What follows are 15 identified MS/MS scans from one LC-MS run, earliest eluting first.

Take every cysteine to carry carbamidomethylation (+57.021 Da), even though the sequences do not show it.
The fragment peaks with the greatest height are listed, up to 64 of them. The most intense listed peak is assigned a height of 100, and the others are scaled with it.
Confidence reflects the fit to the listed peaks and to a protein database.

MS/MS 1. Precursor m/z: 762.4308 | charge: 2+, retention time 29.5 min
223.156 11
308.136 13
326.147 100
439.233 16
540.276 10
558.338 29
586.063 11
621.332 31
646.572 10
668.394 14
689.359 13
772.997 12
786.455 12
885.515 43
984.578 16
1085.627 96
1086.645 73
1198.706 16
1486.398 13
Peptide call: TSHITVVVESRPAK
Estimated probability: 99%
Modifications: none | Calculated mass: 1522.8467 Da | Precursor error: +0.2 ppm | Organism: Mycobacterium tuberculosis
Identified fragments:
223.156 11 ?
308.136 13 b3-18
326.147 100 b3
439.233 16 b4
540.276 10 b5
558.338 29 y5
586.063 11 ?
621.332 31 b6-18
646.572 10 ?
668.394 14 y12^2
689.359 13 b13^2
772.997 12 ?
786.455 12 y7
885.515 43 y8
984.578 16 y9
1085.627 96 y10
1086.645 73 y10 iso1
1198.706 16 y11
1486.398 13 ?

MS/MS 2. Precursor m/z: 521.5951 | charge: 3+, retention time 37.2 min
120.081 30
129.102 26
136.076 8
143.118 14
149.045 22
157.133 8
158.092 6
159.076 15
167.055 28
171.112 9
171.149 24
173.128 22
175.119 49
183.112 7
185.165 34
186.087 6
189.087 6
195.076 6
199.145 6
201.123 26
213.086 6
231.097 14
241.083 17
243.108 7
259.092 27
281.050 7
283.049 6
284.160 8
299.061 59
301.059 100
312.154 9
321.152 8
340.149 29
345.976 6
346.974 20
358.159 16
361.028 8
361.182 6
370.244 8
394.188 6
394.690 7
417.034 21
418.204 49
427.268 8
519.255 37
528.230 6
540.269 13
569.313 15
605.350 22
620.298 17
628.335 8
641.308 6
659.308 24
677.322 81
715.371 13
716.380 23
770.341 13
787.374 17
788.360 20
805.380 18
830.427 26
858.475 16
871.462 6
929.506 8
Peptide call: EEVVTSLQGTTGGER
Estimated probability: 99%
Modifications: none | Calculated mass: 1561.7584 Da | Precursor error: +3.3 ppm | Organism: Mycobacterium tuberculosis
Identified fragments:
120.081 30 ?
129.102 26 ?
136.076 8 ?
143.118 14 ?
149.045 22 ?
157.133 8 ?
158.092 6 y1-17
159.076 15 ?
167.055 28 ?
171.112 9 ?
171.149 24 ?
173.128 22 ?
175.119 49 y1
183.112 7 ?
185.165 34 ?
186.087 6 ?
189.087 6 ?
195.076 6 ?
199.145 6 ?
201.123 26 ?
213.086 6 ?
231.097 14 a2
241.083 17 b2-18
243.108 7 ?
259.092 27 b2
281.050 7 ?
283.049 6 ?
284.160 8 ?
299.061 59 ?
301.059 100 ?
312.154 9 ?
321.152 8 ?
340.149 29 b3-18
345.976 6 ?
346.974 20 ?
358.159 16 b3
361.028 8 ?
361.182 6 y3
370.244 8 ?
394.188 6 y8-18^2
394.690 7 ?
417.034 21 ?
418.204 49 y4
427.268 8 ?
519.255 37 y5
528.230 6 ?
540.269 13 b5-18
569.313 15 ?
605.350 22 ?
620.298 17 y6
628.335 8 ?
641.308 6 ?
659.308 24 y7-18
677.322 81 y7
715.371 13 ?
716.380 23 ?
770.341 13 ?
787.374 17 y8-18
788.360 20 y8-17
805.380 18 y8
830.427 26 ?
858.475 16 ?
871.462 6 ?
929.506 8 ?

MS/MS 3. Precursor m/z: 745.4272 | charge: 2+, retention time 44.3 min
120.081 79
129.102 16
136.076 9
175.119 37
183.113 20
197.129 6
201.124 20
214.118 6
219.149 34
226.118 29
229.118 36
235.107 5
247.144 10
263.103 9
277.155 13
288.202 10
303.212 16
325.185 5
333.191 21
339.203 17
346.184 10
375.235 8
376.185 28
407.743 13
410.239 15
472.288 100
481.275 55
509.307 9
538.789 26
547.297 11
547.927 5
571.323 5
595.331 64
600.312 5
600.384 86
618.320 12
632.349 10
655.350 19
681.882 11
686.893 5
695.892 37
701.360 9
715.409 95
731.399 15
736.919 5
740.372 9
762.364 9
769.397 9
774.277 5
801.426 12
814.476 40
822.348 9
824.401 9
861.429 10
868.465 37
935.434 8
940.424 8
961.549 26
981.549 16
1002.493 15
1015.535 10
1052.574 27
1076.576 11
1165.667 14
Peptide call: VPQLAIHLAEDRK
Estimated probability: 99%
Modifications: none | Calculated mass: 1488.8413 Da | Precursor error: -0.9 ppm | Organism: Mycobacterium tuberculosis
Identified fragments:
120.081 79 ?
129.102 16 y1-18
136.076 9 ?
175.119 37 ?
183.113 20 ?
197.129 6 b2
201.124 20 ?
214.118 6 ?
219.149 34 ?
226.118 29 ?
229.118 36 ?
235.107 5 ?
247.144 10 ?
263.103 9 ?
277.155 13 ?
288.202 10 ?
303.212 16 y2
325.185 5 b3
333.191 21 ?
339.203 17 internal-PQL
346.184 10 ?
375.235 8 ?
376.185 28 ?
407.743 13 ?
410.239 15 internal-PQLA
472.288 100 b9^2
481.275 55 ?
509.307 9 b5
538.789 26 ?
547.297 11 ?
547.927 5 ?
571.323 5 ?
595.331 64 ?
600.312 5 y5-18
600.384 86 ?
618.320 12 y5
632.349 10 ?
655.350 19 ?
681.882 11 ?
686.893 5 y12-18^2
695.892 37 y12^2
701.360 9 ?
715.409 95 ?
731.399 15 y6
736.919 5 parent-17^2
740.372 9 ?
762.364 9 ?
769.397 9 ?
774.277 5 ?
801.426 12 ?
814.476 40 ?
822.348 9 ?
824.401 9 ?
861.429 10 ?
868.465 37 y7
935.434 8 ?
940.424 8 ?
961.549 26 ?
981.549 16 y8
1002.493 15 ?
1015.535 10 ?
1052.574 27 y9
1076.576 11 ?
1165.667 14 y10

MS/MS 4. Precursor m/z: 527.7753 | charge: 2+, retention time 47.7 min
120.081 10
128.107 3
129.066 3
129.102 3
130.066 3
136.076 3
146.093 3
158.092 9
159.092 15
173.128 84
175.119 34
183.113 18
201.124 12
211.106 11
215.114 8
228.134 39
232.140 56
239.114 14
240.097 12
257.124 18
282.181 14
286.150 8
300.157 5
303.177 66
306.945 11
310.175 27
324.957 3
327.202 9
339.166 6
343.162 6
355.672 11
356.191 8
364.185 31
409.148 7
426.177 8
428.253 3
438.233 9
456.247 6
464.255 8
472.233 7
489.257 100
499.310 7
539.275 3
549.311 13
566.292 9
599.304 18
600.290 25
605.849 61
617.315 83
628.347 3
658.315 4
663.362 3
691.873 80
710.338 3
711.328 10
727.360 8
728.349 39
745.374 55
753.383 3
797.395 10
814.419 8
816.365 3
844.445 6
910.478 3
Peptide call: [Gln->pyro-Glu]-QVVQQWAGR
Estimated probability: 99%
Modifications: cyclisation to pyroglutamate on the N-terminus | Calculated mass: 1053.5356 Da | Precursor error: +0.4 ppm
Identified fragments:
120.081 10 ?
128.107 3 ?
129.066 3 internal-AG
129.102 3 ?
130.066 3 ?
136.076 3 ?
146.093 3 ?
158.092 9 y1-17
159.092 15 imm W
173.128 84 ?
175.119 34 y1
183.113 18 a2
201.124 12 ?
211.106 11 b2
215.114 8 y2-17
228.134 39 internal-VQ
232.140 56 y2
239.114 14 ?
240.097 12 ?
257.124 18 internal-QQ
282.181 14 a3
286.150 8 y3-17
300.157 5 ?
303.177 66 y3
306.945 11 ?
310.175 27 b3
324.957 3 ?
327.202 9 internal-VVQ
339.166 6 ?
343.162 6 ?
355.672 11 ?
356.191 8 internal-VQQ
364.185 31 ?
409.148 7 ?
426.177 8 ?
428.253 3 ?
438.233 9 b4
456.247 6 ?
464.255 8 ?
472.233 7 y4-17
489.257 100 y4
499.310 7 ?
539.275 3 ?
549.311 13 ?
566.292 9 b5
599.304 18 ?
600.290 25 y5-17
605.849 61 ?
617.315 83 y5
628.347 3 ?
658.315 4 ?
663.362 3 ?
691.873 80 ?
710.338 3 ?
711.328 10 ?
727.360 8 ?
728.349 39 y6-17
745.374 55 y6
753.383 3 ?
797.395 10 ?
814.419 8 ?
816.365 3 ?
844.445 6 y7
910.478 3 ?

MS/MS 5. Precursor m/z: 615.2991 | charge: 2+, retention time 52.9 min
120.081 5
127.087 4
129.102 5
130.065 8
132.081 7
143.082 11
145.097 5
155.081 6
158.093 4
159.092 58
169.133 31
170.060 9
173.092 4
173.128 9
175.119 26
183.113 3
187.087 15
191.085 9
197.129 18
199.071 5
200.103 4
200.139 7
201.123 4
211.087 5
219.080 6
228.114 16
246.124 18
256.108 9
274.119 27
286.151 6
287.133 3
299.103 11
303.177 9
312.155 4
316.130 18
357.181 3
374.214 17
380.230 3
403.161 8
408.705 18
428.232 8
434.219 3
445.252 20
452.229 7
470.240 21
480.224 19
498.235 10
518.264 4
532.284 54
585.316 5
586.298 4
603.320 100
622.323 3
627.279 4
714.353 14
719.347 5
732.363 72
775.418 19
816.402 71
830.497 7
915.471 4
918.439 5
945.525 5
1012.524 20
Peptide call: [Gln->pyro-Glu]-QLSWEASAAQR
Estimated probability: 99%
Modifications: cyclisation to pyroglutamate on the N-terminus | Calculated mass: 1228.5836 Da | Precursor error: -0.0 ppm | Organism: Mycobacterium tuberculosis
Identified fragments:
120.081 5 ?
127.087 4 ?
129.102 5 ?
130.065 8 ?
132.081 7 ?
143.082 11 internal-AA
145.097 5 ?
155.081 6 ?
158.093 4 y1-17
159.092 58 imm W
169.133 31 ?
170.060 9 ?
173.092 4 ?
173.128 9 internal-LS-28
175.119 26 y1
183.113 3 internal-LS-18
187.087 15 ?
191.085 9 ?
197.129 18 a2
199.071 5 ?
200.103 4 internal-AQ
200.139 7 ?
201.123 4 internal-LS
211.087 5 ?
219.080 6 ?
228.114 16 ?
246.124 18 internal-SW-28
256.108 9 internal-SW-18
274.119 27 internal-SW
286.151 6 y2-17
287.133 3 ?
299.103 11 ?
303.177 9 y2
312.155 4 b3
316.130 18 ?
357.181 3 ?
374.214 17 y3
380.230 3 ?
403.161 8 internal-SWE
408.705 18 ?
428.232 8 ?
434.219 3 ?
445.252 20 y4
452.229 7 ?
470.240 21 a4
480.224 19 b4-18
498.235 10 b4
518.264 4 ?
532.284 54 y5
585.316 5 y6-18
586.298 4 y6-17
603.320 100 y6
622.323 3 ?
627.279 4 b5
714.353 14 y7-18
719.347 5 ?
732.363 72 y7
775.418 19 ?
816.402 71 ?
830.497 7 ?
915.471 4 ?
918.439 5 y8
945.525 5 ?
1012.524 20 ?
Looks chimeric with: SMPVPDGLAGMR, charge 2, m/z 615.80; its peaks: 219.080 (b2); 316.130 (b3); 434.219 (y4); 719.347 (y7); 816.402 (y8); 915.471 (y9); 1012.524 (y10)

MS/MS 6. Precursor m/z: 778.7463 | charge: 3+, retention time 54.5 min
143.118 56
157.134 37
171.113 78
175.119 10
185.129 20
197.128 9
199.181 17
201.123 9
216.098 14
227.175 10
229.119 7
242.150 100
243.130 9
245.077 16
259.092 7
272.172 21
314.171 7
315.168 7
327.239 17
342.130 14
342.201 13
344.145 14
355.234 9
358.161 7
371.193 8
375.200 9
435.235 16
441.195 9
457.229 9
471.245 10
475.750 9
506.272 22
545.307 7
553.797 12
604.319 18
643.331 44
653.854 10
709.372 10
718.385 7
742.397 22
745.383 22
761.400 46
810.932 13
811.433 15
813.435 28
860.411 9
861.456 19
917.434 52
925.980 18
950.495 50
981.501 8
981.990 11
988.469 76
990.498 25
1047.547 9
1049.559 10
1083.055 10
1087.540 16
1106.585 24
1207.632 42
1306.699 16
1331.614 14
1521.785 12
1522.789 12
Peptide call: AVAIEETVSQVTGVHAVHAYPR
Estimated probability: 99%
Modifications: none | Calculated mass: 2333.2128 Da | Precursor error: +1.8 ppm | Organism: Mycobacterium tuberculosis
Identified fragments:
143.118 56 a2
157.134 37 internal-AI-28
171.113 78 b2
175.119 10 y1
185.129 20 internal-AI
197.128 9 ?
199.181 17 ?
201.123 9 internal-TV
216.098 14 internal-SQ
227.175 10 ?
229.119 7 ?
242.150 100 b3
243.130 9 internal-IE
245.077 16 ?
259.092 7 internal-EE
272.172 21 y2
314.171 7 internal-AIE
315.168 7 internal-VSQ
327.239 17 a4
342.130 14 ?
342.201 13 ?
344.145 14 ?
355.234 9 b4
358.161 7 ?
371.193 8 ?
375.200 9 ?
435.235 16 y3
441.195 9 ?
457.229 9 ?
471.245 10 ?
475.750 9 y8^2
506.272 22 y4
545.307 7 ?
553.797 12 y10^2
604.319 18 y11^2
643.331 44 y5
653.854 10 y12^2
709.372 10 y13-17^2
718.385 7 ?
742.397 22 y6
745.383 22 ?
761.400 46 b15^2
810.932 13 y15^2
811.433 15 y15^2 iso1
813.435 28 b8
860.411 9 ?
861.456 19 y16^2
917.434 52 ?
925.980 18 y17^2
950.495 50 y8
981.501 8 y18-18^2
981.990 11 y18-17^2
988.469 76 ?
990.498 25 y18^2
1047.547 9 ?
1049.559 10 y9
1083.055 10 ?
1087.540 16 ?
1106.585 24 y10
1207.632 42 y11
1306.699 16 y12
1331.614 14 ?
1521.785 12 b15
1522.789 12 b15 iso1
Looks chimeric with: LLDEVAGDAEAVAER, charge 2, m/z 779.39; its peaks: 227.175 (b2); 342.201 (b3); 375.200 (y3); 471.245 (b4); 545.307 (y5); 745.383 (y7); 860.411 (y8); 917.434 (y9); 988.469 (y10); 1087.540 (y11); 1331.614 (y13)

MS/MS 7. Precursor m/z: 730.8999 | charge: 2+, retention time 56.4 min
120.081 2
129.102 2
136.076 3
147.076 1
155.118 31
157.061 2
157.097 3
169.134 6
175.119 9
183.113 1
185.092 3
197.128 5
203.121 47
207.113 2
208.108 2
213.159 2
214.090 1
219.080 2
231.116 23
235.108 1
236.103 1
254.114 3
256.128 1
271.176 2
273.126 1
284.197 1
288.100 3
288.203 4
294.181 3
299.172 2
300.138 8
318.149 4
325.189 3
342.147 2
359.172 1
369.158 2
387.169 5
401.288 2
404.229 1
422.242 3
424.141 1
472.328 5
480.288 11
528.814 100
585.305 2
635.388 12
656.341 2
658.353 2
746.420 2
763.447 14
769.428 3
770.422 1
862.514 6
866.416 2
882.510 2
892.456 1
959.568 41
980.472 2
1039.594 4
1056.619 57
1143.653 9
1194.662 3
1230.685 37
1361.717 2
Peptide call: VMSSPPVQYAILR
Estimated probability: 99%
Modifications: none | Calculated mass: 1459.7857 Da | Precursor error: -0.3 ppm | Organism: Mycobacterium tuberculosis
Identified fragments:
120.081 2 ?
129.102 2 ?
136.076 3 imm Y
147.076 1 ?
155.118 31 ?
157.061 2 ?
157.097 3 internal-SP-28
169.134 6 internal-PV-28
175.119 9 y1
183.113 1 ?
185.092 3 internal-SP
197.128 5 internal-PV
203.121 47 a2
207.113 2 internal-YA-28
208.108 2 ?
213.159 2 ?
214.090 1 ?
219.080 2 internal-MS
231.116 23 b2
235.108 1 internal-YA
236.103 1 ?
254.114 3 ?
256.128 1 ?
271.176 2 y2-17
273.126 1 ?
284.197 1 ?
288.100 3 ?
288.203 4 y2
294.181 3 internal-PPV
299.172 2 ?
300.138 8 b3-18
318.149 4 b3
325.189 3 internal-PVQ
342.147 2 ?
359.172 1 ?
369.158 2 ?
387.169 5 b4-18
401.288 2 y3
404.229 1 ?
422.242 3 internal-PPVQ
424.141 1 ?
472.328 5 y4
480.288 11 y8^2
528.814 100 y9^2
585.305 2 internal-PPVQY
635.388 12 y5
656.341 2 internal-PPVQYA
658.353 2 ?
746.420 2 y6-17
763.447 14 y6
769.428 3 ?
770.422 1 ?
862.514 6 y7
866.416 2 ?
882.510 2 ?
892.456 1 ?
959.568 41 y8
980.472 2 ?
1039.594 4 y9-17
1056.619 57 y9
1143.653 9 y10
1194.662 3 ?
1230.685 37 y11
1361.717 2 y12

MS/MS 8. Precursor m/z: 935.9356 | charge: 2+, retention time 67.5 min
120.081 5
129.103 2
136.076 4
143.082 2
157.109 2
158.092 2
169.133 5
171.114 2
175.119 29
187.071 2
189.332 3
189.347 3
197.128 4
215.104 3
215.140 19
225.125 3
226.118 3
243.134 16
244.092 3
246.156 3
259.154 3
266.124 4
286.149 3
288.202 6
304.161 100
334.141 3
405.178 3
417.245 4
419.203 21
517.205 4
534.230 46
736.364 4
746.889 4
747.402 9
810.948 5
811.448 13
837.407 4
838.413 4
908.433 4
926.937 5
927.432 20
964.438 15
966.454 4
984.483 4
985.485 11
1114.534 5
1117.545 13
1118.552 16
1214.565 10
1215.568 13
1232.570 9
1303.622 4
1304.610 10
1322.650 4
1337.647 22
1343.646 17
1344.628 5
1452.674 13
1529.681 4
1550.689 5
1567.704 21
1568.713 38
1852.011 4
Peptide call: RFDDLSTEIMLMDER
Estimated probability: 90%
Modifications: none | Calculated mass: 1869.8601 Da | Precursor error: -1.8 ppm
Identified fragments:
120.081 5 imm F
129.103 2 ?
136.076 4 ?
143.082 2 ?
157.109 2 y1-18
158.092 2 y1-17
169.133 5 ?
171.114 2 ?
175.119 29 y1
187.071 2 ?
189.332 3 ?
189.347 3 ?
197.128 4 ?
215.104 3 ?
215.140 19 internal-EI-28
225.125 3 internal-EI-18
226.118 3 ?
243.134 16 internal-EI
244.092 3 ?
246.156 3 ?
259.154 3 ?
266.124 4 ?
286.149 3 y2-18
288.202 6 ?
304.161 100 y2
334.141 3 ?
405.178 3 ?
417.245 4 ?
419.203 21 b3
517.205 4 b4-17
534.230 46 b4
736.364 4 ?
746.889 4 ?
747.402 9 ?
810.948 5 ?
811.448 13 ?
837.407 4 ?
838.413 4 ?
908.433 4 ?
926.937 5 parent-18^2
927.432 20 parent-17^2
964.438 15 b8
966.454 4 ?
984.483 4 ?
985.485 11 ?
1114.534 5 ?
1117.545 13 ?
1118.552 16 ?
1214.565 10 ?
1215.568 13 ?
1232.570 9 ?
1303.622 4 ?
1304.610 10 b11-17
1322.650 4 ?
1337.647 22 y11
1343.646 17 ?
1344.628 5 ?
1452.674 13 b12
1529.681 4 ?
1550.689 5 b13-17
1567.704 21 b13
1568.713 38 b13 iso1
1852.011 4 ?

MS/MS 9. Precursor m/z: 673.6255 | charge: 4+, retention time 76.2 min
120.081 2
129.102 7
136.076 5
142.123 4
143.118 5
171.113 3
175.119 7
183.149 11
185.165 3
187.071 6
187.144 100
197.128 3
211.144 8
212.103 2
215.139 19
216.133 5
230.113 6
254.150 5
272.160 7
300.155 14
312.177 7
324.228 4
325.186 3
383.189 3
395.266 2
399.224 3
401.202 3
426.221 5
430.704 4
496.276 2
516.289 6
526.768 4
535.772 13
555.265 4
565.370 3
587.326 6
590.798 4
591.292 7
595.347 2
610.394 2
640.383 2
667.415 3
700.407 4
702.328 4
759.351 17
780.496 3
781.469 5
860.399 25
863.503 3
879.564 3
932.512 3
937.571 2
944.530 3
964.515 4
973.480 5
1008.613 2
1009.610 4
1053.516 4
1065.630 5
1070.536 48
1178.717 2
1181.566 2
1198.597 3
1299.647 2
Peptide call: TIGELVSKPLLAGLTQPLTGFENHR
Estimated probability: 99%
Modifications: none | Calculated mass: 2690.4755 Da | Precursor error: -1.0 ppm
Identified fragments:
120.081 2 imm F
129.102 7 ?
136.076 5 ?
142.123 4 ?
143.118 5 internal-IG-28
171.113 3 internal-IG
175.119 7 y1
183.149 11 internal-PL-28
185.165 3 ?
187.071 6 internal-GE
187.144 100 a2
197.128 3 b2-18
211.144 8 internal-PL
212.103 2 internal-TQ-18
215.139 19 b2
216.133 5 internal-SK
230.113 6 internal-TQ
254.150 5 b3-18
272.160 7 b3
300.155 14 internal-IGE
312.177 7 y2
324.228 4 internal-PLL
325.186 3 ?
383.189 3 b4-18
395.266 2 internal-PLLA
399.224 3 internal-GELV
401.202 3 b4
426.221 5 y3
430.704 4 y7^2
496.276 2 b5-18
516.289 6 internal-PLTGF
526.768 4 y9-18^2
535.772 13 y9^2
555.265 4 y4
565.370 3 internal-PLLAGL
587.326 6 ?
590.798 4 y10-18^2
591.292 7 y10-17^2
595.347 2 b6-18
610.394 2 ?
640.383 2 b13^2
667.415 3 ?
700.407 4 ?
702.328 4 y5
759.351 17 y6
780.496 3 ?
781.469 5 ?
860.399 25 y7
863.503 3 ?
879.564 3 ?
932.512 3 y17^2
937.571 2 ?
944.530 3 ?
964.515 4 ?
973.480 5 y8
1008.613 2 ?
1009.610 4 ?
1053.516 4 y9-17
1065.630 5 ?
1070.536 48 y9
1178.717 2 ?
1181.566 2 y10-17
1198.597 3 y10
1299.647 2 y11

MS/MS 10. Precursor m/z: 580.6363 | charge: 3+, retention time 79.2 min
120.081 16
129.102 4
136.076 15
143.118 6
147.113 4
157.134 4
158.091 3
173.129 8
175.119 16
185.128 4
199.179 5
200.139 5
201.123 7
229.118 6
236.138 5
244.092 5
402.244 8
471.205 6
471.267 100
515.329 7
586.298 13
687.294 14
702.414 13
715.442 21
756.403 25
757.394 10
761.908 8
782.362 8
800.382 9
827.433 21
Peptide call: SGDQLADLIAGLDPAQR
Estimated probability: 90%
Modifications: none | Calculated mass: 1738.8850 Da | Precursor error: +1.2 ppm
Identified fragments:
120.081 16 ?
129.102 4 ?
136.076 15 ?
143.118 6 ?
147.113 4 ?
157.134 4 internal-LA-28
158.091 3 y1-17
173.129 8 ?
175.119 16 y1
185.128 4 internal-LA
199.179 5 ?
200.139 5 ?
201.123 7 internal-DL-28
229.118 6 internal-DL
236.138 5 y4^2
244.092 5 internal-DQ
402.244 8 ?
471.205 6 ?
471.267 100 y4
515.329 7 ?
586.298 13 y5
687.294 14 b7
702.414 13 ?
715.442 21 ?
756.403 25 y7
757.394 10 y7 iso1
761.908 8 ?
782.362 8 b8-18
800.382 9 b8
827.433 21 y8

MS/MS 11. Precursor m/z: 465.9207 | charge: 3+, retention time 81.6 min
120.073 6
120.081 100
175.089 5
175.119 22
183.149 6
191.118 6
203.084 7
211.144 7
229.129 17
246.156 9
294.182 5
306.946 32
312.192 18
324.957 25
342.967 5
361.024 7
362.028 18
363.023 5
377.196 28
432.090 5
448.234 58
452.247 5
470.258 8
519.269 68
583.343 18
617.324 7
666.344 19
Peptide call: LPLTSAFFAAMAR
Estimated probability: 99%
Modifications: none | Calculated mass: 1394.7380 Da | Precursor error: +1.6 ppm
Identified fragments:
120.073 6 ?
120.081 100 imm F
175.089 5 internal-AM-28
175.119 22 y1
183.149 6 a2
191.118 6 ?
203.084 7 internal-AM
211.144 7 b2
229.129 17 y2-17
246.156 9 y2
294.182 5 internal-PLT-18
306.946 32 ?
312.192 18 internal-PLT
324.957 25 ?
342.967 5 ?
361.024 7 ?
362.028 18 ?
363.023 5 ?
377.196 28 y3
432.090 5 ?
448.234 58 y4
452.247 5 ?
470.258 8 internal-PLTSA
519.269 68 y5
583.343 18 b6
617.324 7 internal-PLTSAF
666.344 19 y6

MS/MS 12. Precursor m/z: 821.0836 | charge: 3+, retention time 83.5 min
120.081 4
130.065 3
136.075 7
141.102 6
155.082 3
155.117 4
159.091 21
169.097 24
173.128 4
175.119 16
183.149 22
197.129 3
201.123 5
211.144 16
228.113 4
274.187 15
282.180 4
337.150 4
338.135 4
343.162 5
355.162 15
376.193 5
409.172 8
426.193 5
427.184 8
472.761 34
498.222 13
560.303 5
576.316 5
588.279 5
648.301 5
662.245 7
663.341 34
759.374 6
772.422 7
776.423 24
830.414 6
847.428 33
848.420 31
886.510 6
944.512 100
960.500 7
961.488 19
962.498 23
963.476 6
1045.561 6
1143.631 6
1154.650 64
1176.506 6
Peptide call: TSGGWVSETMASLPLPAISSLNSR
Estimated probability: 90%
Modifications: none | Calculated mass: 2460.2319 Da | Precursor error: -1.2 ppm
Identified fragments:
120.081 4 ?
130.065 3 ?
136.075 7 ?
141.102 6 internal-PA-28
155.082 3 ?
155.117 4 ?
159.091 21 imm W
169.097 24 internal-PA
173.128 4 internal-SL-28
175.119 16 y1
183.149 22 internal-LP-28
197.129 3 ?
201.123 5 internal-SL
211.144 16 internal-LP
228.113 4 ?
274.187 15 ?
282.180 4 internal-LPA
337.150 4 ?
338.135 4 ?
343.162 5 ?
355.162 15 ?
376.193 5 y3
409.172 8 ?
426.193 5 ?
427.184 8 ?
472.761 34 y9^2
498.222 13 ?
560.303 5 ?
576.316 5 y5
588.279 5 b6
648.301 5 ?
662.245 7 ?
663.341 34 y6
759.374 6 ?
772.422 7 ?
776.423 24 y7
830.414 6 ?
847.428 33 ?
848.420 31 ?
886.510 6 ?
944.512 100 y9
960.500 7 ?
961.488 19 ?
962.498 23 ?
963.476 6 ?
1045.561 6 ?
1143.631 6 ?
1154.650 64 y11
1176.506 6 b12-18

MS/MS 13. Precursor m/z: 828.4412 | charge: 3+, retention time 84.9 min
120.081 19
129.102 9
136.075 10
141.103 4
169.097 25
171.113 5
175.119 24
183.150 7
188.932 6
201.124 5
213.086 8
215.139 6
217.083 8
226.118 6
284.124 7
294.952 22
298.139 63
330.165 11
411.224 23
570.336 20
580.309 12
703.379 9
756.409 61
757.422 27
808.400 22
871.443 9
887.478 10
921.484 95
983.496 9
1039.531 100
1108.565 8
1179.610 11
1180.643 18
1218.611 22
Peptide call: HLLTDPMLPAELLPADWPGAGLR
Estimated probability: 90%
Modifications: none | Calculated mass: 2482.3043 Da | Precursor error: -1.0 ppm
Identified fragments:
120.081 19 ?
129.102 9 ?
136.075 10 ?
141.103 4 internal-PA-28
169.097 25 internal-PA
171.113 5 internal-GL
175.119 24 y1
183.150 7 ?
188.932 6 ?
201.124 5 ?
213.086 8 internal-DP
215.139 6 internal-LT
217.083 8 internal-TD
226.118 6 internal-PGA
284.124 7 internal-PAD
294.952 22 ?
298.139 63 internal-PAE
330.165 11 internal-LTD
411.224 23 internal-LPAE
570.336 20 y6
580.309 12 b5
703.379 9 ?
756.409 61 y7
757.422 27 y7 iso1
808.400 22 b7
871.443 9 y8
887.478 10 ?
921.484 95 b8
983.496 9 ?
1039.531 100 y10
1108.565 8 y21-17^2
1179.610 11 ?
1180.643 18 ?
1218.611 22 b11

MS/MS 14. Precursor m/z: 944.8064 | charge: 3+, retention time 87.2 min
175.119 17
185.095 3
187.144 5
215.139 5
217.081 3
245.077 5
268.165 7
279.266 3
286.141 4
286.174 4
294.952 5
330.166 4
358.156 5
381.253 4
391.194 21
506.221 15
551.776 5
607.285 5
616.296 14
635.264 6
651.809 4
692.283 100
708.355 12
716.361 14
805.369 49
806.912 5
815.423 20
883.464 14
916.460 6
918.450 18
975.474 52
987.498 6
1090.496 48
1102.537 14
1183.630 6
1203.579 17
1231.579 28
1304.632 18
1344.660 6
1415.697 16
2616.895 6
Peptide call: IRTESEVTADELALTIDGLIGEDSER
Estimated probability: 99%
Modifications: none | Calculated mass: 2831.4036 Da | Precursor error: -2.2 ppm | Organism: Mycobacterium tuberculosis
Identified fragments:
175.119 17 y1
185.095 3 ?
187.144 5 internal-LT-28
215.139 5 internal-LT
217.081 3 internal-ES
245.077 5 internal-DE
268.165 7 internal-ALT-18
279.266 3 ?
286.141 4 internal-IDG
286.174 4 internal-ALT
294.952 5 ?
330.166 4 internal-EVT
358.156 5 internal-DEL
381.253 4 ?
391.194 21 y3
506.221 15 y4
551.776 5 b10^2
607.285 5 b11-18^2
616.296 14 b11^2
635.264 6 y5
651.809 4 ?
692.283 100 y6
708.355 12 b13^2
716.361 14 b6
805.369 49 y7
806.912 5 b15-17^2
815.423 20 b7
883.464 14 ?
916.460 6 b8
918.450 18 y8
975.474 52 y9
987.498 6 b9
1090.496 48 y10
1102.537 14 b10
1183.630 6 ?
1203.579 17 y11
1231.579 28 b11
1304.632 18 y12
1344.660 6 b12
1415.697 16 b13
2616.895 6 ?

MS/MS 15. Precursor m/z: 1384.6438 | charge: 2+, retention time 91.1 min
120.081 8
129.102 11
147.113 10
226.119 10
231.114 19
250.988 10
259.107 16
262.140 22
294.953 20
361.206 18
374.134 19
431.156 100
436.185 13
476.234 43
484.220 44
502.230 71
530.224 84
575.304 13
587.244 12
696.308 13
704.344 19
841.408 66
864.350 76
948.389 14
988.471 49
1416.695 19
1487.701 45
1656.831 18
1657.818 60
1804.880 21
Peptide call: [Gln->pyro-Glu]-QFDGVGNYTFGLAEQAVFHEVDVDK
Estimated probability: 99%
Modifications: cyclisation to pyroglutamate on the N-terminus | Calculated mass: 2767.2766 Da | Precursor error: -1.3 ppm | Organism: Mycobacterium tuberculosis
Identified fragments:
120.081 8 imm F
129.102 11 y1-18
147.113 10 y1
226.119 10 ?
231.114 19 a2
250.988 10 ?
259.107 16 b2
262.140 22 y2
294.953 20 ?
361.206 18 y3
374.134 19 b3
431.156 100 b4
436.185 13 internal-GNYT
476.234 43 y4
484.220 44 ?
502.230 71 a5
530.224 84 b5
575.304 13 y5
587.244 12 b6
696.308 13 ?
704.344 19 y6
841.408 66 y7
864.350 76 b8
948.389 14 ?
988.471 49 y8
1416.695 19 ?
1487.701 45 ?
1656.831 18 y15
1657.818 60 ?
1804.880 21 ?

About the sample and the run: The origin of the sample is Mycobacterium tuberculosis TBR27. Membrane fractions pelleted, SDS-PAGE short run, in-gel trypsin digestion; nanoLC on C18 column, 150 min gradient, Q Exactive DDA, HCD. Sample details: material: inner membrane domain fraction; medium: Middlebrook 7H9 with OADC. Enzyme used for proteolysis: trypsin. Spectrometer: Q Exactive.